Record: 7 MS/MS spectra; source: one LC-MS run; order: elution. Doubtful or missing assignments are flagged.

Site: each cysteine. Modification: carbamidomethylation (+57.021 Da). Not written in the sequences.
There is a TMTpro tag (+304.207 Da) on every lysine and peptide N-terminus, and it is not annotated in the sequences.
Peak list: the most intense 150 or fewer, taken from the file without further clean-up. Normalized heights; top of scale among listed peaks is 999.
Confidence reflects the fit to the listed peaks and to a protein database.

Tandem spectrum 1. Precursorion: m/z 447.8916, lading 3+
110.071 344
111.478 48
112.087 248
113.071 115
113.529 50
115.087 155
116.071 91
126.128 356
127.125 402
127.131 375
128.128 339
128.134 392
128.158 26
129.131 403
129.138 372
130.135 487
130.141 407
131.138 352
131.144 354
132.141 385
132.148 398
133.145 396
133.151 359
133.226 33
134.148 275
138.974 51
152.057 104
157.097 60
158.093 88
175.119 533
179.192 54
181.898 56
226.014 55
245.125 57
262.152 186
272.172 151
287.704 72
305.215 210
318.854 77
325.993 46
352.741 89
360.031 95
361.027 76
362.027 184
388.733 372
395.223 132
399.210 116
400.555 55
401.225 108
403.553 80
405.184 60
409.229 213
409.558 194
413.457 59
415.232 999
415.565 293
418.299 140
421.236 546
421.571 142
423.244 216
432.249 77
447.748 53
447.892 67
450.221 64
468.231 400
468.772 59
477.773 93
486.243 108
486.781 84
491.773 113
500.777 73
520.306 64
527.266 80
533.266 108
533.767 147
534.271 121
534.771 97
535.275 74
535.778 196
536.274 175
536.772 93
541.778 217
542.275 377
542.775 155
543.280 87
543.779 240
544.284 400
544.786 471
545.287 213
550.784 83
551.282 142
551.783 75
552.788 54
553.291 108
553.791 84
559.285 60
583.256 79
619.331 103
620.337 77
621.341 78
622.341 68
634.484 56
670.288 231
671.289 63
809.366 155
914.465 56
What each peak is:
y1+ 175.119
y2+ 262.152
y3+ 399.210
b1+ 418.299
b2++ 287.704
b4++ 388.733
y1-NH3+ 158.093
y2-NH3+ 245.125
y4-H3PO4+ 468.231
y5-H3PO4+ 583.256
y6-H3PO4+ 670.288
b5-H3PO4++ 423.244
b6-H3PO4++ 491.773
prec-H3PO4+++ 415.232
prec+++ 447.892
imm. H 110.071
imm. R-NH3 112.087
cleaved tag 305.215
tag reporter 126.128
tag reporter 127.125
tag reporter 127.131
tag reporter 128.128
tag reporter 128.134
tag reporter 129.131
tag reporter 129.138
tag reporter 130.135
tag reporter 130.141
tag reporter 131.138
tag reporter 131.144
tag reporter 132.141
tag reporter 132.148
tag reporter 133.145
tag reporter 133.151
tag reporter 134.148
prec-H3PO4+++ iso1 415.565
y6-H3PO4+ iso1 671.289
Peptide: LRSDS[+79.9663]HSR (0.98)
Modifications: phosphorylation on S5
Share of listed intensity explained: 57%
Protein match: E3 ubiquitin-protein ligase MYCBP2 (MYCBP2, O75592)
Position in protein: 2779-2786
Protein's organism: Homo sapiens
Order not fixed by the main ion series: S3-D4

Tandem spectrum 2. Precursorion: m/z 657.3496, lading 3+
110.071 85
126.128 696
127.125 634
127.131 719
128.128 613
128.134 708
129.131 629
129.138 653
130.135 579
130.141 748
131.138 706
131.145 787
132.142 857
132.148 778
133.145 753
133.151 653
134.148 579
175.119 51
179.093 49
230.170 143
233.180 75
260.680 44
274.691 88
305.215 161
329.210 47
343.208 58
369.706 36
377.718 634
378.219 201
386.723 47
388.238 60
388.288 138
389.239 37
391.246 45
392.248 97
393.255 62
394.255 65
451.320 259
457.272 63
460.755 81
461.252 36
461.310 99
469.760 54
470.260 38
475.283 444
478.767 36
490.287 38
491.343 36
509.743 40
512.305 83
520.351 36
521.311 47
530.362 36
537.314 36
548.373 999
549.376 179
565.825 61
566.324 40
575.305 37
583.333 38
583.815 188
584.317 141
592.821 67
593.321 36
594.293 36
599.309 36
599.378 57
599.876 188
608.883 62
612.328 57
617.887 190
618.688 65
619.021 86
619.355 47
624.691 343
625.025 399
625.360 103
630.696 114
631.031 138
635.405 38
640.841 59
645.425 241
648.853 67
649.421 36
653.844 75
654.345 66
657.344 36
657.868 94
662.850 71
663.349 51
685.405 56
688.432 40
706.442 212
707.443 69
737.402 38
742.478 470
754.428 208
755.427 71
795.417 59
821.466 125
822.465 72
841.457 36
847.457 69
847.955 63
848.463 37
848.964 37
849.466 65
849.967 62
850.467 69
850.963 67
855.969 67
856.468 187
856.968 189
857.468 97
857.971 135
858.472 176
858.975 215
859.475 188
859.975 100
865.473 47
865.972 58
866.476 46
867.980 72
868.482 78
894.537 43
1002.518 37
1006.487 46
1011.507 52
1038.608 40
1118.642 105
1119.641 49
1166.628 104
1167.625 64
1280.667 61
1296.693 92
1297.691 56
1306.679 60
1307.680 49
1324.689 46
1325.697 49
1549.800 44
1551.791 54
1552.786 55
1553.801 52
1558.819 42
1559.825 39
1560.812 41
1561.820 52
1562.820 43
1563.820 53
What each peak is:
y1+ 451.320
y2+ 548.373
y2++ 274.691
y3+ 649.421
y4+ 706.442
y5+ 821.466
y8+ 1118.642
b1+ 461.310
b3+ 685.405
b3++ 343.208
y2-H2O+ 530.362
y4-H2O+ 688.432
b4-H3PO4+ 754.428
b4-H3PO4++ 377.718
b6-H3PO4++ 469.760
b6-H2O++ 509.743
b8-H3PO4+ 1166.628
b8-H3PO4++ 583.815
b9-H3PO4++ 612.328
b10-H3PO4+ 1324.689
b10-H3PO4++ 662.850
a2+ 520.351
prec-H3PO4+++ 624.691
imm. H 110.071
cleaved tag 305.215
tag reporter 126.128
tag reporter 127.125
tag reporter 127.131
tag reporter 128.128
tag reporter 128.134
tag reporter 129.131
tag reporter 129.138
tag reporter 130.135
tag reporter 130.141
tag reporter 131.138
tag reporter 131.145
tag reporter 132.142
tag reporter 132.148
tag reporter 133.145
tag reporter 133.151
tag reporter 134.148
b4-H3PO4++ iso1 378.219
b6-H3PO4++ iso1 470.260
y2+ iso1 549.376
b8-H3PO4++ iso1 584.317
prec-H3PO4+++ iso1 625.025
prec-H3PO4+++ iso2 625.360
b10-H3PO4++ iso1 663.349
y4+ iso1 707.443
b4-H3PO4+ iso1 755.427
y5+ iso1 822.465
y8+ iso1 1119.641
b8-H3PO4+ iso1 1167.625
b10-H3PO4+ iso1 1325.697
Peptide: RSHS[+79.9663]PSIDGTPK (0.99)
Modifications: phosphorylation on S4
Share of listed intensity explained: 69%
Protein match: Poly(A) polymerase gamma (PAPOLG, Q9BWT3)
Position in protein: 645-656
Protein's organism: Homo sapiens
Order not fixed by the main ion series: S2-H3, P5-I7

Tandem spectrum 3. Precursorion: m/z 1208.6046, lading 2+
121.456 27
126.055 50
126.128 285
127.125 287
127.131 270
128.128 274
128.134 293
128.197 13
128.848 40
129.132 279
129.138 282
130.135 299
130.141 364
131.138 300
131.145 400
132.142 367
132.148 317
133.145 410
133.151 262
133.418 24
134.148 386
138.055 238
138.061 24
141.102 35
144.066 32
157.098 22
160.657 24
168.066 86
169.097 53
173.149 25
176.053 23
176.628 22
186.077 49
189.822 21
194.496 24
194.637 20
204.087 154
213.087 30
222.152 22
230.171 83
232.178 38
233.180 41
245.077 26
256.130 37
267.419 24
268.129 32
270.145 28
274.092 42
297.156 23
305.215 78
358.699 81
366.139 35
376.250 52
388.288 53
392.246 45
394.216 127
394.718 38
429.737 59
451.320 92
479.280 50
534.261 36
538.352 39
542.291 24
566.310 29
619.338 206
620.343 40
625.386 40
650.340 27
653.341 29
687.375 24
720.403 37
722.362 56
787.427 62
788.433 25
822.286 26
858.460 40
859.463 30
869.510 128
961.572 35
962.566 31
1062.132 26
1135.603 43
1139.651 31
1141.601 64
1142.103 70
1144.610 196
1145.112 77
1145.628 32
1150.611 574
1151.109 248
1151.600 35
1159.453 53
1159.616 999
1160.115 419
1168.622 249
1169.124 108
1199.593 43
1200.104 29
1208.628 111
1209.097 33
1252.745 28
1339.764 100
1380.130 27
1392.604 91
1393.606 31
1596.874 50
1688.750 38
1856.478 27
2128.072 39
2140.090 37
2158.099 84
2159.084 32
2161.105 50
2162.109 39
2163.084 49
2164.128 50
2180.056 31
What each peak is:
y1+ 451.320
y2+ 538.352
y3+ 625.386
y5+ 869.510
y7+ 1139.651
y8+ 1252.745
y9+ 1339.764
y11+ 1596.874
b1+ 392.246
b2+ 479.280
b3+ 566.310
b4+ 653.341
b5-H3PO4+ 722.362
prec-H3PO4++ 1159.616
prec-H2O++ 1199.593
cleaved tag 305.215
tag reporter 126.128
tag reporter 127.125
tag reporter 127.131
tag reporter 128.128
tag reporter 128.134
tag reporter 129.132
tag reporter 129.138
tag reporter 130.135
tag reporter 130.141
tag reporter 131.138
tag reporter 131.145
tag reporter 132.142
tag reporter 132.148
tag reporter 133.145
tag reporter 133.151
tag reporter 134.148
prec-H3PO4++ iso1 1160.115
prec-H2O++ iso1 1200.104
Peptide: SSSSS[+79.9663]QESLNRPFSSK (0.90) or SSSS[+79.9663]SQESLNRPFSSK (0.05)
The fragments leave the site open.
Modifications: phosphorylation on S5
Share of listed intensity explained: 59%
Protein match: CLIP-associating protein 2 (CLASP2, O75122)
Position in protein: 323-338
Protein's organism: Homo sapiens
Order not fixed by the main ion series: Q6-E7, N10-R11, P12-F13

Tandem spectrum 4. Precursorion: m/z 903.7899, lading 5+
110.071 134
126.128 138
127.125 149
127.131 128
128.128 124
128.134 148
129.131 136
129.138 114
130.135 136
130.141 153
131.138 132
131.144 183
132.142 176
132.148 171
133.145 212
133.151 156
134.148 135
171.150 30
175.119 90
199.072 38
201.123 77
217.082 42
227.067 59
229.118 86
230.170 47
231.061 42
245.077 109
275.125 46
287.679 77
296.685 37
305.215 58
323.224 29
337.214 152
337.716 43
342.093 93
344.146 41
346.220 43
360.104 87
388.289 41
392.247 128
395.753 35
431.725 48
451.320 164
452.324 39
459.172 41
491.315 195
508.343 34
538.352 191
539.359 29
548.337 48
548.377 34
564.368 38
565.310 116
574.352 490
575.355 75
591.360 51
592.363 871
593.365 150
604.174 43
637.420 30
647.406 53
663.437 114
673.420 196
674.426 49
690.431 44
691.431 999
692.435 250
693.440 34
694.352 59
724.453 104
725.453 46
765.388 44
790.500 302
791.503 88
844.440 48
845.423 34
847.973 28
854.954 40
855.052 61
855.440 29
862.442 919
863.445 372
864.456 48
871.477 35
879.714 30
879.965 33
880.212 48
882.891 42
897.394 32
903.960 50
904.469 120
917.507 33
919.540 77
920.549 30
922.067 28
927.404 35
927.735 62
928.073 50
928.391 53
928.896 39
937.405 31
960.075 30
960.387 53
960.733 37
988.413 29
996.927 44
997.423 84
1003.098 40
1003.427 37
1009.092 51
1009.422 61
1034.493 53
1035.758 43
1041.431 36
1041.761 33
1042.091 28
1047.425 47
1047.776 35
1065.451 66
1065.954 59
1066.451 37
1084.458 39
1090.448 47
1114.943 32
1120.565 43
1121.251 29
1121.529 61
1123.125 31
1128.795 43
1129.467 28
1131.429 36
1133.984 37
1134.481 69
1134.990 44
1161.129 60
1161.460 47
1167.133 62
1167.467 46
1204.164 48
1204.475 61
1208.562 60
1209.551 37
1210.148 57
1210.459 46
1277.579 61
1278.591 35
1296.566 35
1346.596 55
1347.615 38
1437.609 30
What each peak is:
y1+ 175.119
y4+ 565.310
y5+ 694.352
y6+ 765.388
y7+ 862.442
y7++ 431.725
y9+ 1034.493
y10+ 1121.529
y11+ 1208.562
b1+ 392.247
b2+ 491.315
b3+ 592.363
b4+ 691.431
b5+ 790.500
b6+ 919.540
y7-H2O+ 844.440
y7-NH3+ 845.423
y12-H3PO4+ 1277.579
y13-H3PO4+ 1437.609
y17-H3PO4++ 928.391
y18-H3PO4++ 996.927
y19-H3PO4++ 1065.451
y20-H3PO4++ 1133.984
b3-H2O+ 574.352
b4-H2O+ 673.420
a3+ 564.368
a4+ 663.437
int VT 201.123
int ED-CO 217.082
int ED-H2O 227.067
int VE 229.118
int DD 231.061
int ED 245.077
int HH 275.125
int EDD-H2O 342.093
int VED 344.146
int EDD 360.104
int VEDD 459.172
imm. H 110.071
cleaved tag 305.215
tag reporter 126.128
tag reporter 127.125
tag reporter 127.131
tag reporter 128.128
tag reporter 128.134
tag reporter 129.131
tag reporter 129.138
tag reporter 130.135
tag reporter 130.141
tag reporter 131.138
tag reporter 131.144
tag reporter 132.142
tag reporter 132.148
tag reporter 133.145
tag reporter 133.151
tag reporter 134.148
b3-H2O+ iso1 575.355
b3+ iso1 593.365
b4-H2O+ iso1 674.426
b4+ iso1 692.435
b4+ iso2 693.440
b5+ iso1 791.503
y7+ iso1 863.445
b6+ iso1 920.549
y17-H3PO4++ iso1 928.896
y18-H3PO4++ iso1 997.423
y19-H3PO4++ iso1 1065.954
y19-H3PO4++ iso2 1066.451
y20-H3PO4++ iso1 1134.481
y20-H3PO4++ iso2 1134.990
y12-H3PO4+ iso1 1278.591
Peptide: SVTVVEDDEDEDGDDLLHHHHGSHCS[+79.9663]SSGDPAEYNLR (0.80) or SVTVVEDDEDEDGDDLLHHHHGSHCSS[+79.9663]SGDPAEYNLR (0.10)
The fragments leave the site open.
Protein match: Prelamin-A/C (LMNA, P02545)
Position in protein: 546-582
Protein's organism: Homo sapiens

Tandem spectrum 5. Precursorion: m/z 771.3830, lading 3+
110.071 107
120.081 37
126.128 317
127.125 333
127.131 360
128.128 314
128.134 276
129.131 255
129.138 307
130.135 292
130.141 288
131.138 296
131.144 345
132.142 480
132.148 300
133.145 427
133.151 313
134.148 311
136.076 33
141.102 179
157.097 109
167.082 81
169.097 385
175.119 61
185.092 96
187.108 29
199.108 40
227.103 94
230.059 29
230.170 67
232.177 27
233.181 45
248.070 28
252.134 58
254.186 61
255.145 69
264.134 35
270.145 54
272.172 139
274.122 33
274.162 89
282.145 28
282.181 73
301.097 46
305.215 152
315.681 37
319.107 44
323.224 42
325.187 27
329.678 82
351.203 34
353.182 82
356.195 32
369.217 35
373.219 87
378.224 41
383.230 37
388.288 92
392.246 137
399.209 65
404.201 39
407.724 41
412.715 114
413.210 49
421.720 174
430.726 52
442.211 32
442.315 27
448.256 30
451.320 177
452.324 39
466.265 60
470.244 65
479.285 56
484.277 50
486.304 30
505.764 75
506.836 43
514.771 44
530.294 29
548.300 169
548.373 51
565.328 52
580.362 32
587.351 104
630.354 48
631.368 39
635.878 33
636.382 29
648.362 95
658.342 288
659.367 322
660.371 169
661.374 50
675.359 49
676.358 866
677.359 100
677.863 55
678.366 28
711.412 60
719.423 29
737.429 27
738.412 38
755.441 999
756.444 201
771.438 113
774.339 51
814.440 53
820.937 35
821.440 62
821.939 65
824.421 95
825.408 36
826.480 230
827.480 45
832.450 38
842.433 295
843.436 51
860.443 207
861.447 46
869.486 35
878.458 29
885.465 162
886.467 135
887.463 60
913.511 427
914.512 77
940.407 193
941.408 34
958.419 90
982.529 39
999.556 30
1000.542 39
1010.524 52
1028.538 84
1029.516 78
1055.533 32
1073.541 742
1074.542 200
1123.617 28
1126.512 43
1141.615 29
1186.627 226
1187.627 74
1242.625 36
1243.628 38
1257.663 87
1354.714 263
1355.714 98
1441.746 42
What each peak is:
y1+ 175.119
y2+ 272.172
y3+ 373.219
y4+ 486.304
y5+ 587.351
y7+ 755.441
y7++ 378.224
y8+ 826.480
y9+ 913.511
y10+ 1073.541
y11+ 1186.627
y12+ 1257.663
y13+ 1354.714
y14+ 1441.746
b1+ 392.246
b4+ 774.339
b6+ 958.419
b8+ 1126.512
y2-NH3+ 255.145
y3-NH3+ 356.195
y7-H2O+ 737.429
y7-NH3+ 738.412
y7-H2O++ 369.217
y9-H2O++ 448.256
y10-H2O+ 1055.533
b3-H3PO4+ 548.300
b4-H3PO4+ 676.358
b6-H3PO4+ 860.443
b6-H2O+ 940.407
b8-H3PO4+ 1028.538
b9-H3PO4+ 1141.615
int PA-CO 141.102
int PS-CO 157.097
int PS-H2O 167.082
int PA 169.097
int PS 185.092
int TP 199.108
int CS-H2O 230.059
int CS 248.070
int PAT-H2O 252.134
int PSP-H2O 264.134
int PAT 270.145
int IC 274.122
int PSP 282.145
int PAI 282.181
int CSA-H2O 301.097
int CSA 319.107
int PSPA 353.182
int PATL 383.230
int PAIC 442.211
int PSPAI 466.265
int PATLT 484.277
cleaved tag 305.215
tag reporter 126.128
tag reporter 127.125
tag reporter 127.131
tag reporter 128.128
tag reporter 128.134
tag reporter 129.131
tag reporter 129.138
tag reporter 130.135
tag reporter 130.141
tag reporter 131.138
tag reporter 131.144
tag reporter 132.142
tag reporter 132.148
tag reporter 133.145
tag reporter 133.151
tag reporter 134.148
b4-H3PO4+ iso1 677.359
b4-H3PO4+ iso2 678.366
y7+ iso1 756.444
y8+ iso1 827.480
b6-H3PO4+ iso1 861.447
y9+ iso1 914.512
b6-H2O+ iso1 941.408
y10+ iso1 1074.542
y11+ iso1 1187.627
y13+ iso1 1355.714
Peptide: SSS[+79.9663]QPSPAICSAPATLTPR (0.90) or SS[+79.9663]SQPSPAICSAPATLTPR (0.05)
The fragments leave the site open.
Modifications: phosphorylation on S3
Share of listed intensity explained: 73%
Protein match: Adrenocortical dysplasia protein homolog (ACD, Q96AP0)
Position in protein: 311-329
Protein's organism: Homo sapiens
Order not fixed by the main ion series: S2-Q4, P13-A14

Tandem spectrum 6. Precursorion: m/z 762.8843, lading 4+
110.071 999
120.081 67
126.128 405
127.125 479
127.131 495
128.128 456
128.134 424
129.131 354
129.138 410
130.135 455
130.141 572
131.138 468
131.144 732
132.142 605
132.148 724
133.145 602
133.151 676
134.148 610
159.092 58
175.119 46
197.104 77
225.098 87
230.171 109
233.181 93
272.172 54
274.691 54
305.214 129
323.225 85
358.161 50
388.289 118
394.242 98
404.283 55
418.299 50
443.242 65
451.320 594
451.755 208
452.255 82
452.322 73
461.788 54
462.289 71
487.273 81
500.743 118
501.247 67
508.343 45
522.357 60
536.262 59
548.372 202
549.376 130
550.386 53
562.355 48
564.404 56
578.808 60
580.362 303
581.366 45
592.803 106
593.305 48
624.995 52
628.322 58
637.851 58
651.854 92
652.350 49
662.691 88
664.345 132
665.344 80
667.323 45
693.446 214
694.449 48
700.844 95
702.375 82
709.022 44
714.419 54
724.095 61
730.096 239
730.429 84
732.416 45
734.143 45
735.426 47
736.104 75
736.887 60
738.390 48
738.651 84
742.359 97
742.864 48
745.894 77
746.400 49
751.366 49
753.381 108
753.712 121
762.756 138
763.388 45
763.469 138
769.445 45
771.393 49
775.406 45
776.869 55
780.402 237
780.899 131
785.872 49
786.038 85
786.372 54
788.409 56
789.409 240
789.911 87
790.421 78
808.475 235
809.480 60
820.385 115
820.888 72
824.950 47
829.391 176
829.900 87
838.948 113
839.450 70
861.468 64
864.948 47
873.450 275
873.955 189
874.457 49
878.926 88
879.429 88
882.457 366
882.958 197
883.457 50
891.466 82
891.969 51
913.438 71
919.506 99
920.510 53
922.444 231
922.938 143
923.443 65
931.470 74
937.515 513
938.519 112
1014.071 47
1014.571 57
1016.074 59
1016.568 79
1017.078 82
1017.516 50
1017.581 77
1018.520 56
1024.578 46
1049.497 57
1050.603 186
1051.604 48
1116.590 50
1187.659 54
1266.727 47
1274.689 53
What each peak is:
y1+ 451.320
y2+ 580.362
y3+ 693.446
y4+ 808.475
y5+ 937.515
y6+ 1050.603
y7+ 1187.659
y8+ 1274.689
y8++ 637.851
b6++ 500.743
b7++ 536.262
b8++ 592.803
b10++ 700.844
b11++ 751.366
b19+++ 786.038
y2-H2O+ 562.355
y5-H2O+ 919.506
b4-H2O+ 780.402
b5-H3PO4++ 394.242
b6-H3PO4++ 451.755
b7-H3PO4++ 487.273
b10-H3PO4++ 651.854
b11-H3PO4++ 702.375
b11-H2O++ 742.359
b12-H3PO4++ 745.894
b12-H2O++ 785.872
b13-H3PO4++ 789.409
b13-H2O++ 829.391
b14-H3PO4++ 838.948
b14-H2O++ 878.926
b15-H3PO4++ 882.457
b15-H2O++ 922.444
prec-H3PO4++++ 738.390
int SH-CO 197.104
int SH 225.098
int IED 358.161
imm. H 110.071
cleaved tag 305.214
tag reporter 126.128
tag reporter 127.125
tag reporter 127.131
tag reporter 128.128
tag reporter 128.134
tag reporter 129.131
tag reporter 129.138
tag reporter 130.135
tag reporter 130.141
tag reporter 131.138
tag reporter 131.144
tag reporter 132.142
tag reporter 132.148
tag reporter 133.145
tag reporter 133.151
tag reporter 134.148
b6-H3PO4++ iso1 452.255
y1+ iso1 452.322
b6++ iso1 501.247
y2+ iso1 581.366
b8++ iso1 593.305
b10-H3PO4++ iso1 652.350
y3+ iso1 694.449
b11-H2O++ iso1 742.864
b12-H3PO4++ iso1 746.400
b19+++ iso1 786.372
b13-H3PO4++ iso1 789.911
y4+ iso1 809.480
b13-H2O++ iso1 829.900
b14-H3PO4++ iso1 839.450
b14-H2O++ iso1 879.429
b15-H3PO4++ iso1 882.958
b15-H3PO4++ iso2 883.457
y5-H2O+ iso1 920.510
b15-H2O++ iso1 922.938
b15-H2O++ iso2 923.443
y5+ iso1 938.519
y6+ iso1 1051.604
Peptide: S[+79.9663]LRGSDALSETSSVSHIEDLEK (0.55) or SLRGS[+79.9663]DALSETSSVSHIEDLEK (0.35)
The fragments leave the site open.
Protein match: Pyridoxal-dependent decarboxylase domain-containing protein 1 (PDXDC1, Q6P996)
Position in protein: 710-731
Protein's organism: Homo sapiens

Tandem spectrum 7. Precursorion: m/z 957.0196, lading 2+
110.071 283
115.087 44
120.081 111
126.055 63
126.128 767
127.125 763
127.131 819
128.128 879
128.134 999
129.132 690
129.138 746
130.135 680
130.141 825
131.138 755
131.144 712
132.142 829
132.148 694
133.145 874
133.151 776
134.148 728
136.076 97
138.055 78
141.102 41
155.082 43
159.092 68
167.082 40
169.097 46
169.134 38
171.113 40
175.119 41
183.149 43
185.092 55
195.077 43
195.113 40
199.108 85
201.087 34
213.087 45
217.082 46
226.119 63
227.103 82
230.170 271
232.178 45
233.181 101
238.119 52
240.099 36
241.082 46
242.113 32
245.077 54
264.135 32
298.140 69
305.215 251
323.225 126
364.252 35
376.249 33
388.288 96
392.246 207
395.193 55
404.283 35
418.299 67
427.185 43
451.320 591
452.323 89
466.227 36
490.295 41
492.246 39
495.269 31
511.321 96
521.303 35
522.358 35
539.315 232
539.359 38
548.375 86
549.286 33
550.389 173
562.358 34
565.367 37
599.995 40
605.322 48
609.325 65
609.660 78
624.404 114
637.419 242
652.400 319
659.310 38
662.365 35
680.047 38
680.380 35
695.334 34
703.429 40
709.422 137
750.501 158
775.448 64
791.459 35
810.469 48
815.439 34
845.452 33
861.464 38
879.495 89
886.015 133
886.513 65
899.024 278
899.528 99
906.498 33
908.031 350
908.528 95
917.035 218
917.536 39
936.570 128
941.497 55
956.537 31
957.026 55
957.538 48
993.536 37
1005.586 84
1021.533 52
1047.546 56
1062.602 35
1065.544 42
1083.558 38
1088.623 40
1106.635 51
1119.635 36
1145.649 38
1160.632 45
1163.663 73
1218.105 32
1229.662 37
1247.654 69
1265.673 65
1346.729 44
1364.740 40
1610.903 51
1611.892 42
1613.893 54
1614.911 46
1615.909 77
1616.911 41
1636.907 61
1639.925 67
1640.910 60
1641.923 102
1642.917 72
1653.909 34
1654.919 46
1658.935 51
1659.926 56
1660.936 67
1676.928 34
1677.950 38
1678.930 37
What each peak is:
y1+ 451.320
y2+ 550.389
y3+ 637.419
y4+ 750.501
y6+ 936.570
b1+ 392.246
b2+ 539.315
b3+ 652.400
b4+ 709.422
b5+ 810.469
y7-H3PO4+ 1005.586
y8-H3PO4+ 1106.635
y9-H3PO4+ 1163.663
b2-H2O+ 521.303
b6-H3PO4+ 879.495
b8-H3PO4+ 1065.544
b10-H3PO4+ 1265.673
b11-H3PO4+ 1364.740
a1+ 364.252
a2+ 511.321
a3+ 624.404
prec-H3PO4++ 908.031
imm. F 120.081
cleaved tag 305.215
tag reporter 126.128
tag reporter 127.125
tag reporter 127.131
tag reporter 128.128
tag reporter 128.134
tag reporter 129.132
tag reporter 129.138
tag reporter 130.135
tag reporter 130.141
tag reporter 131.138
tag reporter 131.144
tag reporter 132.142
tag reporter 132.148
tag reporter 133.145
tag reporter 133.151
tag reporter 134.148
y1+ iso1 452.323
prec-H3PO4++ iso1 908.528
Peptide: SFLGTS[+79.9663]GELSVK (0.99)
Modifications: phosphorylation on S6
Share of listed intensity explained: 72%
Protein match: Inactive tyrosine-protein kinase PEAK1 (PEAK1, Q9H792)
Position in protein: 643-654
Protein's organism: Homo sapiens
Order not fixed by the main ion series: G7-E8

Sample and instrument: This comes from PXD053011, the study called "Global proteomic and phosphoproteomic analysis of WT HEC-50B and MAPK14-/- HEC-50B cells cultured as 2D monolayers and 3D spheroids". Organism(s): Homo sapiens. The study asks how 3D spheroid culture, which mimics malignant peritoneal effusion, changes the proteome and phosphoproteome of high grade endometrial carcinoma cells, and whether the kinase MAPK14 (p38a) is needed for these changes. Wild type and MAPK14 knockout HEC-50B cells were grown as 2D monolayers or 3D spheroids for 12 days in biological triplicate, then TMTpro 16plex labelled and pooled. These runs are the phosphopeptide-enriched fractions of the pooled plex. Sample details: strain: HEC-50B; material: cells; time: 12 days culture; extract: phosphopeptides (Fe-NTA enrichment); mixed conditions: wild type and MAPK14 knockout, 2D monolayer and 3D spheroid; fraction: 4. The proteins were cleaved with trypsin. How were the spectra acquired? On Orbitrap Exploris 480, using HCD.